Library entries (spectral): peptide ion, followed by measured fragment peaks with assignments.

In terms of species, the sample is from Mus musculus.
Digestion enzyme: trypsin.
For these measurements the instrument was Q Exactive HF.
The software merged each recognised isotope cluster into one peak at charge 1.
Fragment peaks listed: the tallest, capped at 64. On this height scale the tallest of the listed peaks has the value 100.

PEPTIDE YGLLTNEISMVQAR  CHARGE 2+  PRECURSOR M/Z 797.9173
(146.497 2.1)
(149.023 48.1)
(163.821 2.3)
(167.034 13.7)
(174.877 2.4)
(175.119 3.5) "y1"
(176.393 2.4)
(183.793 2.5)
(197.128 2.7) "int. LT-H2O"
(201.600 2.7)
(208.843 2.6)
(215.139 3.8) "int. LT"
(221.092 11.9) "b2"
(240.170 5.5)
(244.165 3.0)
(245.964 3.6)
(283.372 3.0)
(284.088 2.9)
(284.195 4.9) "int. GLL"
(289.154 4.2)
(293.530 3.1)
(307.470 2.6)
(330.264 2.9)
(334.175 41.8) "b3"
(374.215 3.2) "y3"
(382.442 3.3)
(382.638 3.5)
(413.129 10.8)
(530.299 6.5) "b5-H2O"
(544.168 6.6)
(604.322 7.3) "y5"
(640.180 4.2)
(645.747 4.0)
(653.846 3.8)
(691.355 76.3) "y6"
(753.653 3.8)
(804.438 37.6) "y7"
(841.363 4.1)
(933.483 16.8) "y8"
(1047.525 57.7) "y9"
(1062.545 4.8)
(1076.869 4.3)
(1148.573 100.0) "y10"
(1250.373 4.4)
(1416.268 4.2)
Assignment confidence: 99%

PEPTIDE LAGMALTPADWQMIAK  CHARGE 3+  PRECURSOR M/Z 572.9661
(141.102 13.3)
(143.118 12.9)
(147.113 93.2) "y1"
(157.134 53.3) "a2"
(159.092 95.6) "imm. W"
(169.097 10.6)
(171.113 13.7)
(175.119 37.0)
(177.102 17.8)
(185.129 62.6) "b2"
(191.118 25.9)
(197.117 13.2)
(197.128 14.3)
(200.139 12.8) "y2-H2O"
(201.123 68.8) "y2-NH3"
(204.134 23.1)
(207.113 18.1)
(218.150 32.5) "y2"
(219.113 44.0)
(228.134 10.2)
(229.118 18.8)
(233.165 21.3)
(242.149 16.9) "b3"
(246.124 26.8)
(247.107 21.8)
(260.107 13.0) "int. AGM"
(265.118 56.4)
(274.119 19.4)
(284.124 53.6) "int. PAD"
(303.203 10.7)
(310.212 14.8)
(329.606 10.8)
(360.723 9.9)
(369.225 11.7)
(388.721 12.5)
(388.890 11.1)
(407.194 11.9)
(413.267 11.7)
(462.274 14.0) "y4"
(466.156 11.7)
(495.247 12.2)
(521.760 13.1) "y9-NH3(2+)"
(628.618 17.7)
(639.305 22.5)
(640.347 14.9) "b7-H2O"
(671.206 12.2)
(700.375 12.2)
(729.305 13.4) "int. PADWQM"
(729.587 13.7)
(745.343 14.9)
(776.411 21.5) "y6"
(801.444 14.8)
(842.864 12.2)
(857.765 12.6)
(874.460 14.6)
(891.441 16.7) "y7"
(964.969 14.3)
(1037.336 14.7)
(1059.528 100.0) "y9"
(1061.539 16.0)
(1090.337 22.7)
(1328.692 27.8)
(1354.226 13.4)
(1535.396 13.1)
Assignment confidence: 99%

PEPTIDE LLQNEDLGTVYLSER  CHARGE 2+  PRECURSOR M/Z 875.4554
(143.081 1.5)
(152.057 1.3)
(171.113 1.1) "int. LG"
(175.119 4.7) "y1"
(190.934 1.1)
(197.128 1.1)
(199.180 23.8) "a2"
(200.139 1.2)
(215.115 1.5) "int. QN-CO"
(225.098 2.1)
(226.082 7.8) "int. NE-H2O"
(227.175 9.8) "b2"
(232.403 1.3)
(240.171 4.5)
(242.150 6.7) "int. LQ"
(243.109 8.4) "int. QN"
(243.133 1.4)
(244.093 3.5) "int. NE"
(304.162 1.6) "y2"
(306.864 1.4)
(312.049 3.2)
(329.183 2.0)
(354.141 1.5)
(355.125 2.2)
(355.234 10.3) "b3"
(381.343 1.3)
(391.193 18.4) "y3"
(433.507 1.5)
(450.301 1.4)
(452.142 1.8)
(452.248 1.4) "b4-NH3"
(470.152 5.4)
(480.759 1.6)
(487.177 4.7) "int. QNED"
(504.278 11.2) "y4"
(525.751 1.6)
(598.318 7.9) "b5"
(641.819 2.6)
(648.399 1.7)
(649.586 1.8)
(653.831 2.5)
(667.341 39.2) "y5"
(681.327 1.6)
(696.320 4.3) "b6-NH3"
(713.348 5.1) "b6"
(725.421 3.2)
(729.511 1.8)
(744.359 3.0)
(762.365 2.5) "y13(2+)"
(766.409 10.7) "y6"
(867.454 20.1) "y7"
(895.671 1.9)
(906.465 4.0) "y8-H2O"
(924.479 100.0) "y8"
(1010.253 1.9)
(1037.564 41.4) "y9"
(1134.584 2.2) "y10-H2O"
(1152.594 53.8) "y10"
(1281.631 32.3) "y11"
(1378.654 3.1) "y12-NH3"
(1395.676 74.5) "y12"
(1505.719 50.5) "y13-H2O"
(1523.734 6.3) "y13"
(1588.504 2.1)
Assignment confidence: 99%